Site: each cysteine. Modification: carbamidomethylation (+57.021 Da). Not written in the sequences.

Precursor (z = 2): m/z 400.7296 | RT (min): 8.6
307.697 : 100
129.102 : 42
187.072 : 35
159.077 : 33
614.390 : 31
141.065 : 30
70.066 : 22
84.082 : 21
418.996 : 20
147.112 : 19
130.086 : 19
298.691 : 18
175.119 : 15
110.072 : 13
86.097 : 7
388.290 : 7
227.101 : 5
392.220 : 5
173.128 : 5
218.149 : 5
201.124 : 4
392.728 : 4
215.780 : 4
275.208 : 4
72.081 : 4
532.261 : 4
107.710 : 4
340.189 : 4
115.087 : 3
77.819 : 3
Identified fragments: Imm-P 70.066; Imm-K-NH3 84.082; Imm-L/I 86.097; y(1)-H2O+ 129.102; y(1)-NH3+ 130.086; y(1)+ 147.112; a(2)+ 159.077; b(2)+ 187.072; int PE 227.101; y(2)+ 275.208; y(5)-H2O++ 298.691; y(5)++ 307.697; int PEL 340.189; y(3)+ 388.290; p-NH3++ 392.220; y(5)+ 614.390
ID: ADPELKK, 95%
Mods: none
Elemental formula: C35H61N9O12
Theoretical neutral mass: 799.4440 Da
Cleavages seen: 4 of 6
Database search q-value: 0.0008
From protein: Fructose-bisphosphate aldolase (100118253, A0A7M7Q3V4)
Taxon: Nasonia vitripennis
Neutral mass: 799.445 Da
Residues whose order the peaks leave open: A1-D2, P3-E4

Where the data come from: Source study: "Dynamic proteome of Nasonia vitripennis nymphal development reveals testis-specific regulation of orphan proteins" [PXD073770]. Sample origin: Nasonia vitripennis. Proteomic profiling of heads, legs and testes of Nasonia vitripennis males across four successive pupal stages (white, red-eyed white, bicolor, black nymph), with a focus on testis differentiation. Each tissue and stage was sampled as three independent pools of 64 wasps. Digested with trypsin. Which instrument? Q Exactive HF.